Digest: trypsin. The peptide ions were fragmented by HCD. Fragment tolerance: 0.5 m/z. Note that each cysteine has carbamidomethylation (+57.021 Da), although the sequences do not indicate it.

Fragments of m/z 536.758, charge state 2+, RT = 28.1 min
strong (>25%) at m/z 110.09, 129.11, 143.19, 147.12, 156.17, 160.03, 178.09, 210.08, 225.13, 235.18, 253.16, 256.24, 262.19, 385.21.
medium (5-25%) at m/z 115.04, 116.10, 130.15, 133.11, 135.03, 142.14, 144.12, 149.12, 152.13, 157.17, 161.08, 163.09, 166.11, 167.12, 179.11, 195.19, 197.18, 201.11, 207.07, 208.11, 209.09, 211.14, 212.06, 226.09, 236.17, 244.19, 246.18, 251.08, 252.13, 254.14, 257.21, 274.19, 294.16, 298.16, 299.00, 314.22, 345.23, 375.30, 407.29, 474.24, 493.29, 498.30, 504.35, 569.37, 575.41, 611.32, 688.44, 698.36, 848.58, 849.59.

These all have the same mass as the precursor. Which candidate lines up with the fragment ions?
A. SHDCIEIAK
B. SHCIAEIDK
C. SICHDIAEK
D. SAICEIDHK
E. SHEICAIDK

It's B: SHCIAEIDK.

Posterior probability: 0.99
Explained peaks: 110.09 immonium H | 129.11 y1-18 | 147.12 y1 | 197.18 a2 | 207.07 b2-18 | 225.13 b2 | 244.19 y2-18 | 262.19 y2 | 375.30 y3 | 385.21 b3 | 493.29 y8^2 | 498.30 b4 | 504.35 y4 | 569.37 b5 | 575.41 y5 | 688.44 y6 | 698.36 b6 | 848.58 y7 | 849.59 y7 isotope